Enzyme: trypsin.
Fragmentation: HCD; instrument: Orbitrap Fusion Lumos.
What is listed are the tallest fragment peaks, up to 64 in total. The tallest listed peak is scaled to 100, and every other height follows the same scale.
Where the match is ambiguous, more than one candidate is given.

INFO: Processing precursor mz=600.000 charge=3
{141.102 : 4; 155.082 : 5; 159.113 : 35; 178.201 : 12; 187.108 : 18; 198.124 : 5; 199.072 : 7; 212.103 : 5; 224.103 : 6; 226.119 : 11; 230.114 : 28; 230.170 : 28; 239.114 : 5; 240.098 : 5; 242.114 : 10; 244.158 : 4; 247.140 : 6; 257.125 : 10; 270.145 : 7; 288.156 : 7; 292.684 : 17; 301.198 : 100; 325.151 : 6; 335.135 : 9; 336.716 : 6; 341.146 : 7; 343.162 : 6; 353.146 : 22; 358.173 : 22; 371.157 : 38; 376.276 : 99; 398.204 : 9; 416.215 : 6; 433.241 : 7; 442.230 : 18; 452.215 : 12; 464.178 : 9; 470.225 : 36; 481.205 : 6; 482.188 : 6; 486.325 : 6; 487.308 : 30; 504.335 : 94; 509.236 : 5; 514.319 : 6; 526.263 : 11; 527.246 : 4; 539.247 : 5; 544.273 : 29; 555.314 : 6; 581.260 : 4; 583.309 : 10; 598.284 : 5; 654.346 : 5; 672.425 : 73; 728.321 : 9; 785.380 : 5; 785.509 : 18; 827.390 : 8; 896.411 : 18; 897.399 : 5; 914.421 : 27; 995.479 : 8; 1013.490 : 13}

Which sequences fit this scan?
SVTQQPGSEVIAPQK(+229.16) (prob. 0.99)

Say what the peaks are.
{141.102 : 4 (?); 155.082 : 5 (internal-PG); 159.113 : 35 (a2); 178.201 : 12 (?); 187.108 : 18 (b2); 198.124 : 5 (internal-QP-CO); 199.072 : 7 (?); 212.103 : 5 (internal-TQ-H2O); 224.103 : 6 (internal-PGS-H2O); 226.119 : 11 (internal-QP); 230.114 : 28 (internal-TQ); 230.170 : 28 (tag ion); 239.114 : 5 (?); 240.098 : 5 (?); 242.114 : 10 (internal-PGS); 244.158 : 4 (y2-NH3 2+); 247.140 : 6 (?); 257.125 : 10 (internal-QQ); 270.145 : 7 (b3-H2O); 288.156 : 7 (b3); 292.684 : 17 (y3-NH3 2+); 301.198 : 100 (y3 2+); 325.151 : 6 (?); 335.135 : 9 (?); 336.716 : 6 (y4 2+); 341.146 : 7 (?); 343.162 : 6 (?); 353.146 : 22 (?); 358.173 : 22 (internal-TQQ); 371.157 : 38 (internal-PGSE); 376.276 : 99 (y1); 398.204 : 9 (b4-H2O); 416.215 : 6 (b4); 433.241 : 7 (?); 442.230 : 18 (?); 452.215 : 12 (?); 464.178 : 9 (?); 470.225 : 36 (internal-PGSEV); 481.205 : 6 (?); 482.188 : 6 (?); 486.325 : 6 (y2-H2O); 487.308 : 30 (y2-NH3); 504.335 : 94 (y2); 509.236 : 5 (?); 514.319 : 6 (?); 526.263 : 11 (b5-H2O); 527.246 : 4 (b5-NH3); 539.247 : 5 (?); 544.273 : 29 (b5); 555.314 : 6 (?); 581.260 : 4 (?); 583.309 : 10 (internal-PGSEVI); 598.284 : 5 (?); 654.346 : 5 (?); 672.425 : 73 (y4); 728.321 : 9 (?); 785.380 : 5 (b8); 785.509 : 18 (y5); 827.390 : 8 (?); 896.411 : 18 (b9-H2O); 897.399 : 5 (b9-NH3); 914.421 : 27 (b9); 995.479 : 8 (b10-H2O); 1013.490 : 13 (b10)}

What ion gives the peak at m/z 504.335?
mz=504.335; ion=y2; description=the last 2 residues (QK), charge 1+